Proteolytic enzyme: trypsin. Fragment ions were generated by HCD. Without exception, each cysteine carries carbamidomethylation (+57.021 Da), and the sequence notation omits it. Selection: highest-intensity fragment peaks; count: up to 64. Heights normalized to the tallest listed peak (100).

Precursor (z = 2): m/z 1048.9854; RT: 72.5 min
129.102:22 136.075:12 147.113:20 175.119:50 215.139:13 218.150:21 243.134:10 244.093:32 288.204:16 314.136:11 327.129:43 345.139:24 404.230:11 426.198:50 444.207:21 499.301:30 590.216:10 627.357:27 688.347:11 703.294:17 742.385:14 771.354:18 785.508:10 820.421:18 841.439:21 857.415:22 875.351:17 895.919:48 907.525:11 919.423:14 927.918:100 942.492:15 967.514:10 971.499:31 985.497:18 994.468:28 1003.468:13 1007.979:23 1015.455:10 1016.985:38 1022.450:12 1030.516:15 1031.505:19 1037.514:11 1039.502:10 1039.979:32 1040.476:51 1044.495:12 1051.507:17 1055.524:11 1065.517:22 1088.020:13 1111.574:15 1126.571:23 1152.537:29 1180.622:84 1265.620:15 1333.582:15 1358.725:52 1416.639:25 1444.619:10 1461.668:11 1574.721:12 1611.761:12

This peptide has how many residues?
Length: 20 residues.

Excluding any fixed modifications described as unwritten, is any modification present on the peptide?
Reportable modification: yes; oxidation on M6.

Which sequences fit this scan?
ELPTDM(+15.99)ELSAHDDGAPAGVR (99%)

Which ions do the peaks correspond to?
y_1 (175.119); a_2 (215.139); b_2 (243.134); int(DGA) (244.093); int(PTD) (314.136); y_5 (499.301); int(PTDM(+15.99)E) (590.216); y_7 (627.357); b_6 (703.294); y_8 (742.385); y_15++ (771.354); y_9 (857.415); y_18-CH4SO++ (895.919); y_18++ (927.918); y_10 (994.468); precursor-CH4SO++ (1016.985); precursor-H2O++ (1039.979); precursor-NH3++ (1040.476); y_11 (1065.517); y_12 (1152.537); y_13 (1265.620)

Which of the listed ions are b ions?
b2 and b6.